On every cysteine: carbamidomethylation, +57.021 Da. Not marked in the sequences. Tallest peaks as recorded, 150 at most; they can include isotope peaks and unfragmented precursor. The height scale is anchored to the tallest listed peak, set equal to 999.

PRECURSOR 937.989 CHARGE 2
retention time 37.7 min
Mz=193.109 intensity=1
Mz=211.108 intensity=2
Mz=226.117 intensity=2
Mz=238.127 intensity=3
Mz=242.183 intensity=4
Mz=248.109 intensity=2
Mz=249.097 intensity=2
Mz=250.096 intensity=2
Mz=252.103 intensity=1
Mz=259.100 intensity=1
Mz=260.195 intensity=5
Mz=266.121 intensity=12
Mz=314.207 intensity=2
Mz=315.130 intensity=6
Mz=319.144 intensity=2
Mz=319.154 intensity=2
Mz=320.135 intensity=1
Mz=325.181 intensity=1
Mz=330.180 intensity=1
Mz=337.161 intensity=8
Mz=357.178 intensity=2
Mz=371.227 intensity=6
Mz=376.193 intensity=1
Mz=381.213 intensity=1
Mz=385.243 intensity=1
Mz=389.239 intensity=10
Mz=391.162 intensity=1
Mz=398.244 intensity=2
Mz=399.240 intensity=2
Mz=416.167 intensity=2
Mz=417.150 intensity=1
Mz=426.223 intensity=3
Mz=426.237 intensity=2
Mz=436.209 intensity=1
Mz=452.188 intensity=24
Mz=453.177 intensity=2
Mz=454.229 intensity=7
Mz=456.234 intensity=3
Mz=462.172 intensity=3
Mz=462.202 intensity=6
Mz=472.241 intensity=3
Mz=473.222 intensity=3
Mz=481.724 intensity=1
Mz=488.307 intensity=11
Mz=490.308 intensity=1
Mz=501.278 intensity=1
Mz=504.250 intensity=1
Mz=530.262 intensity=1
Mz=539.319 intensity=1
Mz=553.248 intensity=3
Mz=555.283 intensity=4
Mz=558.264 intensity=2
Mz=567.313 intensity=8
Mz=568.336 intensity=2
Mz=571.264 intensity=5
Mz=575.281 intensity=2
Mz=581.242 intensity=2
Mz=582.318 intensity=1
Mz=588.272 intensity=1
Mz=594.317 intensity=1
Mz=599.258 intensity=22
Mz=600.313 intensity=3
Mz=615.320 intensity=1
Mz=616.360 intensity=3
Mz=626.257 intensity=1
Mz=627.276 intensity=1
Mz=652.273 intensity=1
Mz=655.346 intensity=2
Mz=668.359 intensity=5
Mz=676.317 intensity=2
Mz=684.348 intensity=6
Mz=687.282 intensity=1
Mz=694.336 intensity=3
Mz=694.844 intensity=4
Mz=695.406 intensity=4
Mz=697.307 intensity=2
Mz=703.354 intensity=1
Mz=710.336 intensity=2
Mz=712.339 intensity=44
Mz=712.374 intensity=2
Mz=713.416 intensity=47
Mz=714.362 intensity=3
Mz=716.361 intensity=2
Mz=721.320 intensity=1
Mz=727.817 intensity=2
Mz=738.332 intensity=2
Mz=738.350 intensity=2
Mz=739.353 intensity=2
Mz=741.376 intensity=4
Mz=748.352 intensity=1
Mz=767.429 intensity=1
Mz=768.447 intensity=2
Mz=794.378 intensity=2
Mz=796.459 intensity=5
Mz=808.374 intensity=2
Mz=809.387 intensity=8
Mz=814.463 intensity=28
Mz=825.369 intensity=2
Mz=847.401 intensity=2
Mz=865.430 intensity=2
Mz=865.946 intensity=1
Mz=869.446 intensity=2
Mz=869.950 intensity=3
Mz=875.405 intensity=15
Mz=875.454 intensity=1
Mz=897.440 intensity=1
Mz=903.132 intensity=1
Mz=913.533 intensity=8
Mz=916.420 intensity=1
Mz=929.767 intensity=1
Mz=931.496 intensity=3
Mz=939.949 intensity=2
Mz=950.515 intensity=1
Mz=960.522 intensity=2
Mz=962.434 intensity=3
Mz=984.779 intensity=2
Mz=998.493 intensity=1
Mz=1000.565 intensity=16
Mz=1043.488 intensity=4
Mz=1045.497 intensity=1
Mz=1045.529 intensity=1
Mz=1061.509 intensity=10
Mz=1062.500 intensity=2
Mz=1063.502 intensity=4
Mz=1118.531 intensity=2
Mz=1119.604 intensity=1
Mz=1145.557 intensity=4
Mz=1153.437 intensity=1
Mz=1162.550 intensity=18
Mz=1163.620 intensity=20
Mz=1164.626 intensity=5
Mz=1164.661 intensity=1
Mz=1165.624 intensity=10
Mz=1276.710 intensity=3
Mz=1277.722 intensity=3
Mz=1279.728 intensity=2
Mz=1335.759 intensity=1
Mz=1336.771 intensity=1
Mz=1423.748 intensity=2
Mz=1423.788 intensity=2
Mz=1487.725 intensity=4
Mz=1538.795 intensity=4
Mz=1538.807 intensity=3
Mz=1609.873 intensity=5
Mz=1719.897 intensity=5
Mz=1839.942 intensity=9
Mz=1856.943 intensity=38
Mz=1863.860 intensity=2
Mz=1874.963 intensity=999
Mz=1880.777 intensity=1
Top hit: HQADFIYSVTPQVELK
Confidence: high
Runners-up: none close
Calculated mass: 1873.9574 Da
Matched intensity: 84%
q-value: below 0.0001
Measured neutral mass: 1873.963 Da
Fragment assignments:
  238.127 a2
  249.097 b2-NH3
  260.195 y2
  266.121 b2
  315.130 internal QAD
  319.154 b3-H2O
  320.135 b3-NH3
  337.161 b3
  357.178 internal QVE
  371.227 y3-H2O
  389.239 y3
  426.237 internal VTPQ
  452.188 b4
  454.229 internal PQVE
  481.724 b8++
  488.307 y4
  567.313 internal PQVEL
  571.264 a5
  581.242 b5-H2O
  582.318 y10++
  599.258 b5
  616.360 y5
  684.348 a6
  694.336 b12++
  695.406 y6-H2O
  712.339 b6
  713.416 y6
  796.459 y7-H2O
  814.463 y7
  869.446 y15++
  869.950 y15++ iso1
  875.405 b7
  913.533 y8
  962.434 b8
  1000.565 y9
  1043.488 b9-H2O
  1061.509 b9
  1162.550 b10
  1163.620 y10
  1164.626 y10 iso1
  1276.710 y11
  1277.722 y11 iso1
  1423.788 y12
  1538.807 y13
  1719.897 y15-H2O
  1874.963 p

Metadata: Source species: Caulobacter vibrioides NA1000. Recorded for this sample: strain: NA1000; material: whole cells. The peptides result from digestion with trypsin. Instrument | timsTOF Pro.